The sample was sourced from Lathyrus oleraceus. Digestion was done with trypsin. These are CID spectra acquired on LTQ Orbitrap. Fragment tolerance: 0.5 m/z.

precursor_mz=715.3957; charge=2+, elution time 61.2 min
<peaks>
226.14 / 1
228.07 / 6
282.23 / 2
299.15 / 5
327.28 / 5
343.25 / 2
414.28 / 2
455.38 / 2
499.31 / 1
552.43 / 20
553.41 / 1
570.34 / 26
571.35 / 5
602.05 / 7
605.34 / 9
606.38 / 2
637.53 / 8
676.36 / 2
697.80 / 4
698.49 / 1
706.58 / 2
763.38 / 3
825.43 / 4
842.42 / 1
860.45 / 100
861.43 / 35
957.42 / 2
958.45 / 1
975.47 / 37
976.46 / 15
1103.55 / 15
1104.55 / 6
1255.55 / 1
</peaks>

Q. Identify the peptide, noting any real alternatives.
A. GVAVKDPSAPYGLR
Confidence in the match: 99%

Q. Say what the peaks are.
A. 860.45 = y8, 975.47 = y9, 861.43 = y8 13C, 570.34 = b6, 552.43 = y10++ or b6-H2O, 976.46 = y9 13C, 1103.55 = y10, 605.34 = y5, 637.53 = y12++, 602.05 = y11++, 1104.55 = y10 13C, 228.07 = b3, 571.35 = b6 13C, 299.15 = a4, 825.43 = b9, 763.38 = y7, 706.58 = prec-H2O++, 606.38 = y5 13C, 676.36 = y6, 957.42 = y9-H2O, 455.38 = b5, 842.42 = y8-H2O

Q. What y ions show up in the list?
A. y5, y6, y7, y8, y9, y10, y11 and y12.

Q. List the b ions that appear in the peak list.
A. b3, b5, b6 and b9.

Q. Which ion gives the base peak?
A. m/z 860.45 represents y8, namely the last 8 residues (PSAPYGLR), charge 1+.

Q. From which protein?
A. Lipoxygenase (loxN3, B7Z177, Pisum sativum), residues 616 to 629; it is shared, with other genes numbering 2.